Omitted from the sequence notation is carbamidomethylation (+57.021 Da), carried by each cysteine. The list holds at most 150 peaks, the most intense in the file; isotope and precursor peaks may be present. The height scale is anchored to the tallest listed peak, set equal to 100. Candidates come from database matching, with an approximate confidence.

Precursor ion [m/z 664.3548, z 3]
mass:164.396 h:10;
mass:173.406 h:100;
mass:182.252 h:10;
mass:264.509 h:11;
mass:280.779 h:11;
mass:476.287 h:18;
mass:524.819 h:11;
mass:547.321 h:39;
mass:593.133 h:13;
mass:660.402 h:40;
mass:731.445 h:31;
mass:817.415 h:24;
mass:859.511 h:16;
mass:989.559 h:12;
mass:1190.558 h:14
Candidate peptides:
  AALSDM[+15.9949]IVSVEQAIATISR	0.90
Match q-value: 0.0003
Protein's organism: Ferrimicrobium acidiphilum
Peak annotations:
476.287  y4
547.321  y5
660.402  y6
731.445  y7
817.415  b8
859.511  y8

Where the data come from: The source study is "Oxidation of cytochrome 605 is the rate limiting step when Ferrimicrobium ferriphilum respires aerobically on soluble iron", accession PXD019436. Sampled organism(s): Ferrimicrobium acidiphilum DSM 19497. The sample: strain: DSM 19497; material: cells. The peptides result from digestion with trypsin. These are HCD spectra acquired on Orbitrap Fusion.